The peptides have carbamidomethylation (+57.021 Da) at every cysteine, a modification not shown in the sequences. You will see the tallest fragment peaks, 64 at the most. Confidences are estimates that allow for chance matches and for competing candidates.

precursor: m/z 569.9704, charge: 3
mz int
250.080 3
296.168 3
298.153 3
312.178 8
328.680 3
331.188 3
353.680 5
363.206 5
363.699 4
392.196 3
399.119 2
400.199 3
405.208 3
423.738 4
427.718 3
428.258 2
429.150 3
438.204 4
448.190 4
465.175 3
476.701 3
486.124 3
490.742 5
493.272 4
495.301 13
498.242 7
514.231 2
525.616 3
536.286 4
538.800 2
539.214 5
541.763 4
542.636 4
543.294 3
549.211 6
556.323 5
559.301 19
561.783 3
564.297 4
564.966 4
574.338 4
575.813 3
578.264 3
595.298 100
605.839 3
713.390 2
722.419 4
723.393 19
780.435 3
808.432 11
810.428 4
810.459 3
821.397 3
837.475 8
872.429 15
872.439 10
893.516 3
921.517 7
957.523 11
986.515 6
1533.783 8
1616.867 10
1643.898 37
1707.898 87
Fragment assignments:
* 298.153 = y5++
* 312.178 = y2+
* 328.680 = b6++
* 353.680 = y6-NH3++
* 427.718 = b8-H2O++
* 495.301 = b5-CH4SO+
* 498.242 = y4+
* 559.301 = b5+
* 564.297 = p-NH3+++
* 578.264 = y5-NH3+
* 595.298 = y5+
* 605.839 = b11++
* 723.393 = y6+
* 808.432 = b8-CH4SO+
* 872.429 = b8+
* 921.517 = b9-CH4SO+
* 1533.783 = b14+
* 1707.898 = p+
Candidate: M[+15.9949]RVGVPSEIKPGEHR - 99%
Formula: C72H122N24O22S
Calculated mass: 1706.8886 Da
Bond coverage: 8 of 14
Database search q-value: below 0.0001
Protein: Alanine dehydrogenase (CCNA_03689, A0A0H3CC84)
Species: Caulobacter vibrioides
Observed mass: 1706.889 Da
Order taken from the database: M1-V5, S7-E8, G12-E13

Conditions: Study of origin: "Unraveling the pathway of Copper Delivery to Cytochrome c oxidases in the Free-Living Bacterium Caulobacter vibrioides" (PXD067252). The sample is from Caulobacter vibrioides NA1000. Sample conditions: strain: NA1000; material: whole cells. Protease: trypsin. Acquisition instrument: timsTOF Pro.